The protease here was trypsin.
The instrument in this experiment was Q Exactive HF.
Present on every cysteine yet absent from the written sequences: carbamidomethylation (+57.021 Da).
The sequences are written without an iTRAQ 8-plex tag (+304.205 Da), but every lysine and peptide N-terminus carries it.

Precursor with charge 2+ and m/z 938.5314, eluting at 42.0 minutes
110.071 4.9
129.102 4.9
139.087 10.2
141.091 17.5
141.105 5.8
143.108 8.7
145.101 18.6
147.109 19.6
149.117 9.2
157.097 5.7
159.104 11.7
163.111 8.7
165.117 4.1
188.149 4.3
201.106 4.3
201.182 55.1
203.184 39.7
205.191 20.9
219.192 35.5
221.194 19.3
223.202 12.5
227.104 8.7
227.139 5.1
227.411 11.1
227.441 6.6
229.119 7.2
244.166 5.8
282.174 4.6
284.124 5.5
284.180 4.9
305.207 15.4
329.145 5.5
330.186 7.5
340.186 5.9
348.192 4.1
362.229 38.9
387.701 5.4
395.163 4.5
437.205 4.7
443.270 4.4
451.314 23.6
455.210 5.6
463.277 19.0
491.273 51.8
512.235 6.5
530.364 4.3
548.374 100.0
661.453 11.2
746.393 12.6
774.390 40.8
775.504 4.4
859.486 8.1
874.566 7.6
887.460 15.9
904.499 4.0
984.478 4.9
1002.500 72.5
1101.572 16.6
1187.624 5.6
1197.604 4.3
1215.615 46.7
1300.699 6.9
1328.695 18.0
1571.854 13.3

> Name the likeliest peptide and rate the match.
#1 GEGPELDVNLPK | 0.99

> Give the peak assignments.
internal PE at 227.104, internal LD at 229.119, internal EGP at 284.124, internal DVN at 329.145, internal PEL at 340.186, b1+ at 362.229, y1+ at 451.314, internal PELD at 455.210, a2+ at 463.277, b2+ at 491.273, y2+ at 548.374, y3+ at 661.453, a5+ at 746.393, b5+ at 774.390, y4+ at 775.504, y5+ at 874.566, b7-H2O+ at 984.478, b7+ at 1002.500, b8+ at 1101.572, a9+ at 1187.624, b9-H2O+ at 1197.604, b9+ at 1215.615, a10+ at 1300.699, b10+ at 1328.695